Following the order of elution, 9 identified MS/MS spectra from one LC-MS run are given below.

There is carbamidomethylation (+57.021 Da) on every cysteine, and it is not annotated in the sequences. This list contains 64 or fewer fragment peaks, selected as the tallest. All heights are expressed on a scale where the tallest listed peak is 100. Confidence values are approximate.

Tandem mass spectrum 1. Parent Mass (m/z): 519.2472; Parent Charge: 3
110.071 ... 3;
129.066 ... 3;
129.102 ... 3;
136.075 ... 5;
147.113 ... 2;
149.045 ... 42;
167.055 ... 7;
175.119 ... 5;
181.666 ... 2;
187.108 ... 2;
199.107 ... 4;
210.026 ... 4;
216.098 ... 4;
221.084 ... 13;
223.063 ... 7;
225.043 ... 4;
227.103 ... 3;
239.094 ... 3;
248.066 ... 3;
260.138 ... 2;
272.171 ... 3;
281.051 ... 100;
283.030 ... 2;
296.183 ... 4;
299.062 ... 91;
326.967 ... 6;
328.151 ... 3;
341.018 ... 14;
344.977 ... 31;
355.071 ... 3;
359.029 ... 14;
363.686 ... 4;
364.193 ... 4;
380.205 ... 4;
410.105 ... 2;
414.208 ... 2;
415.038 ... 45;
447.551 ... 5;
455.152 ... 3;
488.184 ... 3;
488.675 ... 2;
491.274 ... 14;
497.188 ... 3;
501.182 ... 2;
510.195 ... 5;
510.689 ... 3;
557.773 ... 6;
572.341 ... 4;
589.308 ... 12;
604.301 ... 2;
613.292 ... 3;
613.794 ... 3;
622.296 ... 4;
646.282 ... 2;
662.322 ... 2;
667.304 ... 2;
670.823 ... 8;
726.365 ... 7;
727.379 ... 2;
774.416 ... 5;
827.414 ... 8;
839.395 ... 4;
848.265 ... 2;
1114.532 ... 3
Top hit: TNPETWTHGSAAQR
ID confidence: 90%
Modifications: none
Calculated monoisotopic mass: 1554.7175 Da
Organism: Mycobacterium tuberculosis
Residues whose order the peaks leave open: T1-N2, T5-W6, G9-Q13
Peak labels: 175.119 y1 +R | 589.308 y6 | 726.365 y7 +H | 363.686 y7 2+ | 827.414 y8 +T | 414.208 y8 2+ | 1114.532 y10 +TW | 557.773 y10 2+ | 622.296 y11 2+ +E | 670.823 y12 2+ +P | 447.551 y12 3+ | 216.098 b2 +TN | 613.292 y11-H2O 2+ | 110.071 immonium H | 613.794 y11-H2O 2+ M+1

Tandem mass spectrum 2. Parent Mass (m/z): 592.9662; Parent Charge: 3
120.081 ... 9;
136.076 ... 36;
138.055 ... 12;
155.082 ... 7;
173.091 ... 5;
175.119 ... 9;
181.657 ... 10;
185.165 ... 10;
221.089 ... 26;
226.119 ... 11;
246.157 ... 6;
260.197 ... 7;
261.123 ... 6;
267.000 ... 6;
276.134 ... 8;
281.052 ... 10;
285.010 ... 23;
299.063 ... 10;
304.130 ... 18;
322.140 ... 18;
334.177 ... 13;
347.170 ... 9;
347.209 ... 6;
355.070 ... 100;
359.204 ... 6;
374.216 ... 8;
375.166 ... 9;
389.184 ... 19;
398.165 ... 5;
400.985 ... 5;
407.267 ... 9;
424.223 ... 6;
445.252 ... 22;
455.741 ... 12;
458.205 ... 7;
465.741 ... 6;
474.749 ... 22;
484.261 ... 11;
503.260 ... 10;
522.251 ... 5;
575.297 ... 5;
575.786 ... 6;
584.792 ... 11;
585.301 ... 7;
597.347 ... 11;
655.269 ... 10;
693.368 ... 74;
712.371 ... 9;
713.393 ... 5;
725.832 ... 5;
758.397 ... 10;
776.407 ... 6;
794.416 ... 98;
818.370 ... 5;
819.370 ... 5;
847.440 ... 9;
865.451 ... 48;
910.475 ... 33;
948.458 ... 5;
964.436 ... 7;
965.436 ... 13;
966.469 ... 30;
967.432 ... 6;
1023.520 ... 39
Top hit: VLPQGDEQPTDLHTAR
ID confidence: 90%
Modifications: none
Calculated monoisotopic mass: 1775.8802 Da
Organism: Mycobacterium tuberculosis
Residues whose order the peaks leave open: V1-L2, P3-Q8, P9-T10
Peak labels: 175.119 y1 +R | 246.157 y2 +A | 347.209 y3 +T | 484.261 y4 +H | 597.347 y5 +L | 712.371 y6 +D | 910.475 y8 +PT | 455.741 y8 2+ | 522.251 y14 3+ | 575.786 y10-NH3 2+ | 725.832 y13-NH3 2+ | 185.165 a2
Likely co-fragmented peptide: YGTATTFAQAR (2+), giving 322.140 b3 | 374.216 y3 | 445.252 y4 | 693.368 y6 | 794.416 y7 | 865.451 y8 | 1023.520 y10

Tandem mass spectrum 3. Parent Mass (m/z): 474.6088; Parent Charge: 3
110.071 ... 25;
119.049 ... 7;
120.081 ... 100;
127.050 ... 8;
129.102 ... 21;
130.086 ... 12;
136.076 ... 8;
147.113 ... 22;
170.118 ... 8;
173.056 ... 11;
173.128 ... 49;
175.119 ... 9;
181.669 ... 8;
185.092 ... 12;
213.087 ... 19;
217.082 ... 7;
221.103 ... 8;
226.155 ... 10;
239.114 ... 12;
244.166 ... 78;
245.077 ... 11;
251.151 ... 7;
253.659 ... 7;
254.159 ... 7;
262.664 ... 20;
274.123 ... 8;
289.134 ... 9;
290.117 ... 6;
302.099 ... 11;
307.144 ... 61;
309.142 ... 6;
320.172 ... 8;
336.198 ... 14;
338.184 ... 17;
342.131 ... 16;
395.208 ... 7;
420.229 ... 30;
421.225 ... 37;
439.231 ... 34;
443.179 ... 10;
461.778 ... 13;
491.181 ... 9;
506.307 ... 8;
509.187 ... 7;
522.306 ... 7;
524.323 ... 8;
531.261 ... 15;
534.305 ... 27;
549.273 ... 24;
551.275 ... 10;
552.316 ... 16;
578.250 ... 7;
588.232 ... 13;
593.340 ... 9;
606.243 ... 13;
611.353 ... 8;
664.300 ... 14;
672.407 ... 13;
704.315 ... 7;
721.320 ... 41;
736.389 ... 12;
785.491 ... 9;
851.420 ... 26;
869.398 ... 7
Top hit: SLDAIHLAAAAQIK
ID confidence: 90%
Modifications: none
Calculated monoisotopic mass: 1420.8038 Da
Organism: Mycobacterium tuberculosis
Residues whose order the peaks leave open: S1-L2, D3-I5, A8-I13
Peak labels: 147.113 y1 +K | 672.407 y7 | 785.491 y8 +L | 461.778 y9 2+ +H | 611.353 y12 2+ +DAI | 129.102 y1-H2O | 130.086 y1-NH3 | 173.128 a2 | 110.071 immonium H
Likely co-fragmented peptide: SLHTLFGDELCK (3+), giving 307.144 y2 | 338.184 b3 | 420.229 y3 | 439.231 b4 | 549.273 y4 | 552.316 b5 | 664.300 y5 | 721.320 y6

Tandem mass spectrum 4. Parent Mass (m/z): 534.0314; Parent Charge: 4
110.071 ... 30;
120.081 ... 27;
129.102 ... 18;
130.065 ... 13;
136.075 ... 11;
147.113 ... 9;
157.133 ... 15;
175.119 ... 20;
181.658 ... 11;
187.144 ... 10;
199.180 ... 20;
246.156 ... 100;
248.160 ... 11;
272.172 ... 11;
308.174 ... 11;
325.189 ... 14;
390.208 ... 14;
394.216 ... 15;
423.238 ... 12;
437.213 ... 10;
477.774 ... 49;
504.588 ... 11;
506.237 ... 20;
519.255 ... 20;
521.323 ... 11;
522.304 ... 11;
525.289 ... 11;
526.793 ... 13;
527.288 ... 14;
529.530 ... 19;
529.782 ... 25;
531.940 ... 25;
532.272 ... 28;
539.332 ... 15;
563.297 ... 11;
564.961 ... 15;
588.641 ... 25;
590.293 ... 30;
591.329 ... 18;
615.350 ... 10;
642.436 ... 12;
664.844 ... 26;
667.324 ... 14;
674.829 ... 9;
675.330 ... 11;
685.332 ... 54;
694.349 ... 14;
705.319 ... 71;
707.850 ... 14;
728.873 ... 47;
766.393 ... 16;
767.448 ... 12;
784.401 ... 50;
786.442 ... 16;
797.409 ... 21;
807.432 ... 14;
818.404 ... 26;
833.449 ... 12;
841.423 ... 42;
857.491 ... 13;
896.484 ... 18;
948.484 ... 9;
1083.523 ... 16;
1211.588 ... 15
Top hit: QGAIAVHQFEIMPRPPDAR
ID confidence: 90%
Modifications: none
Calculated monoisotopic mass: 2132.0949 Da
Organism: Mycobacterium tuberculosis
Residues whose order the peaks leave open: Q1-I4, F9-E10, I11-D17
Peak labels: 175.119 y1 +R | 246.156 y2 +A | 526.793 y9 2+ | 664.844 y11 2+ +FE | 728.873 y12 2+ +Q | 797.409 y13 2+ +H | 531.940 y13 3+ | 564.961 y14 3+ +V | 588.641 y15 3+ +A | 423.238 b5-H2O | 522.304 b6-H2O | 394.216 b8-H2O 2+ | 532.272 b10-H2O 2+ | 529.530 precursor-H2O 4+ | 308.174 AVH internal | 563.297 PRPPD internal | 110.071 immonium H | 120.081 immonium F | 529.782 precursor-H2O 4+ M+1
Likely co-fragmented peptide: HTIFGEVIDAESQR (3+), giving 390.208 y3 | 519.255 y4 | 590.293 y5 | 685.332 b6 | 705.319 y6 | 784.401 b7 | 818.404 y7

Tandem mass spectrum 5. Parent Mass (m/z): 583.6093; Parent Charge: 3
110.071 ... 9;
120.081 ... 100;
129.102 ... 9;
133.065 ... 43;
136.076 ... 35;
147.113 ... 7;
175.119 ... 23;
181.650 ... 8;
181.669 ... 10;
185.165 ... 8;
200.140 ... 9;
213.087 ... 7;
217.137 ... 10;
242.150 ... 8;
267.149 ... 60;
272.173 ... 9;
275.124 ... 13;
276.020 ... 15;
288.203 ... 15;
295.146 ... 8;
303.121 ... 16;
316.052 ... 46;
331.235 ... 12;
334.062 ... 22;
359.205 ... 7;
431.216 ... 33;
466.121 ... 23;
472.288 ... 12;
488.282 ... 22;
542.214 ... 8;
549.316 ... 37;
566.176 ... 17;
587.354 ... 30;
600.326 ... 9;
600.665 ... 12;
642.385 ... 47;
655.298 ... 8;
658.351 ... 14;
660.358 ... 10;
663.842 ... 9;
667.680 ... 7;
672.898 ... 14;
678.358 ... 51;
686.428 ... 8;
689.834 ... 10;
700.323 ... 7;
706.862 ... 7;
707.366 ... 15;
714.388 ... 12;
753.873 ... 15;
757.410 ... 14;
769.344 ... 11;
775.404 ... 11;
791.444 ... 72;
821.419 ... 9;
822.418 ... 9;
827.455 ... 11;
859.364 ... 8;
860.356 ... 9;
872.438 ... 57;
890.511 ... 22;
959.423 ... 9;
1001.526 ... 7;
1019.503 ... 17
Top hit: DGTGAGSAMADEVVAEIR
ID confidence: 90%
Modifications: none
Calculated monoisotopic mass: 1747.8047 Da
Organism: Mycobacterium tuberculosis
Residues whose order the peaks leave open: D1-M9, A10-V13, A15-E16
Peak labels: 175.119 y1 +R | 288.203 y2 +I | 488.282 y4 +AE | 587.354 y5 +V | 1001.526 y9

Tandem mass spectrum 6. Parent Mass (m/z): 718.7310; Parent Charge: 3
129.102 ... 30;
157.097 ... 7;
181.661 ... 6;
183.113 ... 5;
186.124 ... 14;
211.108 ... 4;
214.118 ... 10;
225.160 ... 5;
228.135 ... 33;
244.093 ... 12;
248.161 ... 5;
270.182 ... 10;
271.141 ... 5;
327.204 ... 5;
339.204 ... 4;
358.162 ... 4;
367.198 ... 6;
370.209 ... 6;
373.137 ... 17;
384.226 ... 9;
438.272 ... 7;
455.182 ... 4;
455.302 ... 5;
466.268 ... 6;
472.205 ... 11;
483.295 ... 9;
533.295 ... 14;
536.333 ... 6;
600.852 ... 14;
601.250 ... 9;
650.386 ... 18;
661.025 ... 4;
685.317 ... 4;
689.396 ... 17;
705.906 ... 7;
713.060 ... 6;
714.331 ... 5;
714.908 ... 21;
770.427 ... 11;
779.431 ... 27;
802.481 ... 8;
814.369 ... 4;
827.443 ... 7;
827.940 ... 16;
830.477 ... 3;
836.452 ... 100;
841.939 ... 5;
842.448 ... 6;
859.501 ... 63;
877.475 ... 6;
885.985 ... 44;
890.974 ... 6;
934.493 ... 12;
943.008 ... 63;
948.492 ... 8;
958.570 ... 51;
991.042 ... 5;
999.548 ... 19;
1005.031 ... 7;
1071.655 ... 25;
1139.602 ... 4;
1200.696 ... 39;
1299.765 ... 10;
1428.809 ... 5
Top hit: GVINVNEEVEIVGIRPSTTK
ID confidence: 99%
Modifications: none
Calculated monoisotopic mass: 2153.1692 Da
Organism: Mycobacterium tuberculosis
Residues whose order the peaks leave open: G1-V2, P16-T18, T19-K20
Peak labels: 248.161 y2 +TK | 533.295 y5 +PST | 689.396 y6 +R | 802.481 y7 +I | 859.501 y8 +G | 958.570 y9 +V | 1071.655 y10 +I | 536.333 y10 2+ | 1200.696 y11 +E | 600.852 y11 2+ | 1299.765 y12 +V | 650.386 y12 2+ | 1428.809 y13 +E | 714.908 y13 2+ | 779.431 y14 2+ +E | 836.452 y15 2+ +N | 885.985 y16 2+ +V | 943.008 y17 2+ +N | 999.548 y18 2+ +I | 157.097 b2 +GV | 270.182 b3 +I | 384.226 b4 +N | 483.295 b5 +V | 705.906 y13-H2O 2+ | 770.427 y14-H2O 2+ | 827.443 y15-H2O 2+ | 827.940 y15-NH3 2+ | 877.475 y16-NH3 2+ | 934.493 y17-NH3 2+ | 991.042 y18-NH3 2+ | 367.198 b4-NH3 | 466.268 b5-NH3 | 129.102 a2 | 455.302 a5 | 713.060 precursor-NH3 3+ | 186.124 NV-CO internal | 214.118 NV internal | 228.135 IN internal | 244.093 NE internal | 327.204 VIN internal | 358.162 EEV internal | 373.137 NEE internal | 472.205 VNEE internal

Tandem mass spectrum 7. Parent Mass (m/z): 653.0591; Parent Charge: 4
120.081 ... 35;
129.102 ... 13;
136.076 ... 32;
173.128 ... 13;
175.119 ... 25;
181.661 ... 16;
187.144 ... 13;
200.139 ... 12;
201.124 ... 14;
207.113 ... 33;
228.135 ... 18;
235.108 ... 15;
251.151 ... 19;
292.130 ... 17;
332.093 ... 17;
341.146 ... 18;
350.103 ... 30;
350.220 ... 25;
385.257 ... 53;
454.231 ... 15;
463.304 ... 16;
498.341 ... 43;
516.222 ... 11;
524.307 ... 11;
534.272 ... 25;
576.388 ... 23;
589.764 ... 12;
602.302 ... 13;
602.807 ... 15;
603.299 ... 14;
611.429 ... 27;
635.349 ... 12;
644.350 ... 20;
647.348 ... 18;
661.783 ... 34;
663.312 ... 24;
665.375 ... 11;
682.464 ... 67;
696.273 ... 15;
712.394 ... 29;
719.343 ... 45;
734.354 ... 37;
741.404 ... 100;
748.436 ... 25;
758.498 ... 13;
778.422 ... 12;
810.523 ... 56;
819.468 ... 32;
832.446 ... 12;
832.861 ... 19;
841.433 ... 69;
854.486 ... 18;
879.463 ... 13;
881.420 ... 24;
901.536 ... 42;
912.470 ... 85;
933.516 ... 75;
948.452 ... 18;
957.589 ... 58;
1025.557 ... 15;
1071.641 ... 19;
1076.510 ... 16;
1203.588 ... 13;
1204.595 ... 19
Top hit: HGVEHPMGADFSGVQDIIPQTMDK
ID confidence: 90%
Modifications: none
Calculated monoisotopic mass: 2608.2050 Da
Organism: Mycobacterium tuberculosis
Residues whose order the peaks leave open: H1-D10, S12-G13, V14-D16, Q20-K24
Peak labels: 719.343 y6 | 516.222 b10 2+ | 589.764 b11 2+ +F | 661.783 b13 2+ +SG | 832.861 b16 2+ +VQD | 663.312 b19 3+ +IIP | 129.102 y1-H2O | 120.081 immonium F
Likely co-fragmented peptide: DSM[Oxidation]FQAILPLR (2+), giving 175.119 y1 | 350.103 b3 | 385.257 y3 | 498.341 y4 | 611.429 y5 | 682.464 y6 | 810.523 y7 | 957.589 y8

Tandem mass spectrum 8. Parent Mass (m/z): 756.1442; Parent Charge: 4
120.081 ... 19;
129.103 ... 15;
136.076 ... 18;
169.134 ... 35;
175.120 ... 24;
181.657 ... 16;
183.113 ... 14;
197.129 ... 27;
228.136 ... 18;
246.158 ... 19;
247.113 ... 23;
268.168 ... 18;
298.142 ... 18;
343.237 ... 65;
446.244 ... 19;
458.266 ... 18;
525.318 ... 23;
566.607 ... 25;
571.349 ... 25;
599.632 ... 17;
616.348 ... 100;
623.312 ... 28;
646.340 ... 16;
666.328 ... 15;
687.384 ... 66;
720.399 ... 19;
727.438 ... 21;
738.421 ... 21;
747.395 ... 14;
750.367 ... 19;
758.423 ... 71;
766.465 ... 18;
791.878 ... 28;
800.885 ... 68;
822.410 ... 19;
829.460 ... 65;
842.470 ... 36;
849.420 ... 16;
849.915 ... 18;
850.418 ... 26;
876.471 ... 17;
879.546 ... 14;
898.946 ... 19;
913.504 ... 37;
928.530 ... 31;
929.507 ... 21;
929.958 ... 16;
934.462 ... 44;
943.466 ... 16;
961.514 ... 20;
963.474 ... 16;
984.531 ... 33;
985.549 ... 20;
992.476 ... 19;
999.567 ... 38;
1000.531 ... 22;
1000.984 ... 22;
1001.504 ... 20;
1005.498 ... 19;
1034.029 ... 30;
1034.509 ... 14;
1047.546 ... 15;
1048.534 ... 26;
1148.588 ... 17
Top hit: VSELPAGHGLNVNTLSYGDLAADGVIDPVK
ID confidence: 90%
Modifications: none
Calculated monoisotopic mass: 3020.5455 Da
Organism: Mycobacterium tuberculosis
Residues whose order the peaks leave open: V1-L10, N11-L20, G24-V25, P28-K30
Peak labels: 343.237 y3 +PVK | 458.266 y4 +D | 571.349 y5 +I | 727.438 y7 +GV | 842.470 y8 +D | 913.504 y9 +A | 984.531 y10 +A | 961.514 b10 | 129.103 y1-H2O | 298.142 b3-H2O | 136.076 immonium Y
Likely co-fragmented peptide: AGVPVFAPHPGASPESGPGDPVAVAAAGLAEAR (4+), giving 175.120 y1 | 228.136 b3 | 246.158 y2 | 616.348 y6 | 687.384 y7 | 758.423 y8 | 829.460 y9 | 928.530 y10 | 999.567 y11

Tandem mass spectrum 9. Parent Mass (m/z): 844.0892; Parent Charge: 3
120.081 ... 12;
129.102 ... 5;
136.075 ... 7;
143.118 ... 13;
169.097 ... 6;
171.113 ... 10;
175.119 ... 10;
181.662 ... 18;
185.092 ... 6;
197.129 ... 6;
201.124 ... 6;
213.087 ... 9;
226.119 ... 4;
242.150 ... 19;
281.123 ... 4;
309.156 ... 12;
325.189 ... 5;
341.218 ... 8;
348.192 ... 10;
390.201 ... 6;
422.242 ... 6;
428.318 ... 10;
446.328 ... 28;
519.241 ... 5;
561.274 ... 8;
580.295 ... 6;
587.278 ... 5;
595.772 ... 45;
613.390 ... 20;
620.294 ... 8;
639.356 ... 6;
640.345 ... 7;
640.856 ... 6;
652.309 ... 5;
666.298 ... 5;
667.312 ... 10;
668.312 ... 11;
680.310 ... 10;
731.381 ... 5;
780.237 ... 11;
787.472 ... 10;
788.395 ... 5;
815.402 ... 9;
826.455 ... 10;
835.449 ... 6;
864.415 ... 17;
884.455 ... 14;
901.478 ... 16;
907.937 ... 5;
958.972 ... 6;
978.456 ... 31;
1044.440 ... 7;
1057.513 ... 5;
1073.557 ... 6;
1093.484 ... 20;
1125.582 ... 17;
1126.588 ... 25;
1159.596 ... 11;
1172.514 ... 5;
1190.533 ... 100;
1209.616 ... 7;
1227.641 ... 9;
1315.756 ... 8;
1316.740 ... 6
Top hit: GLAVFDANLPAGTLPDGGPFTEAGDK
ID confidence: 99%
Modifications: none
Calculated monoisotopic mass: 2529.2387 Da
Organism: Mycobacterium tuberculosis
Residues whose order the peaks leave open: G1-L2, F5-N8, P10-G12, P19-F20, A23-K26
Peak labels: 390.201 y4 | 519.241 y5 +E | 620.294 y6 +T | 864.415 y8 +PF | 978.456 y10 +GG | 1093.484 y11 +D | 1190.533 y12 +P | 595.772 y12 2+ | 652.309 y13 2+ +L | 815.402 y17 2+ | 171.113 b2 +GL | 242.150 b3 +A | 341.218 b4 +V | 788.395 b8 | 901.478 b9 +L | 1126.588 b12 +PAG | 1227.641 b13 +T | 129.102 y1-H2O | 1172.514 y12-H2O | 884.455 b9-NH3 | 1209.616 b13-H2O | 143.118 a2 | 169.097 PA internal | 185.092 PD-CO internal | 213.087 PD internal | 226.119 PAG internal | 325.189 NLP internal | 120.081 immonium F

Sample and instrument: This sample is of Mycobacterium tuberculosis H37Rv origin. enzyme=trypsin. The mass spectrometer was Orbitrap Eclipse.